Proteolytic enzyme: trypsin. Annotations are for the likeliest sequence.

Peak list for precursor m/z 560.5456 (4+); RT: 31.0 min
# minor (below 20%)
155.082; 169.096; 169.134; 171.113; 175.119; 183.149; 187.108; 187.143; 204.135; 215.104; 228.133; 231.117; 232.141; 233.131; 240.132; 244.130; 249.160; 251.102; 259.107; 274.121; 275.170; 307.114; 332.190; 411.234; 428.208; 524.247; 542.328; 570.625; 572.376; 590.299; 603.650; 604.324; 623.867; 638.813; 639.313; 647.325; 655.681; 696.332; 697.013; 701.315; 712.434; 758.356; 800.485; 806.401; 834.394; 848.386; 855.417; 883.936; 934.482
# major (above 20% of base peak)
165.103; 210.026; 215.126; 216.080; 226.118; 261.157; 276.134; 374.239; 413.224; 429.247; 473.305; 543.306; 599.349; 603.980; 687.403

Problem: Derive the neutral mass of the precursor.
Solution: Computed: 2238.153 Da. Method: (m/z − 1.00728) × 4.

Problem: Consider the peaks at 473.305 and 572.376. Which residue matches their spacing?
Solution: The gap comes to 99.071. The residue that fits is valine (V), residue mass 99.068.

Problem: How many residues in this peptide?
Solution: The peptide is 19 residues long.

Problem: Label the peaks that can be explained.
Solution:
261.157,y2 +NK
374.239,y3 +I
473.305,y4 +V
572.376,y5 +V
687.403,y6 +D
800.485,y7 +I
276.134,b2 +FQ
590.299,b5 +KGE
647.325,b6 +G
638.813,b11++
834.394,b14++ +YID
883.936,b15++ +V
244.130,y2-NH3
259.107,b2-NH3
639.313,b11++ isotope

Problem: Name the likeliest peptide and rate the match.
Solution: FQKGEGKDEEKYIDVVINK (confidence 99%)

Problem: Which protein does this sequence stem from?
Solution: KH domain-containing, RNA-binding, signal transduction-associated protein 3 (KHDRBS3, O75525), residues 34 to 52.

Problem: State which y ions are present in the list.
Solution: y2, y3, y4, y5, y6 and y7.

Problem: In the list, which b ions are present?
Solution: b2, b5, b6, b11, b14 and b15.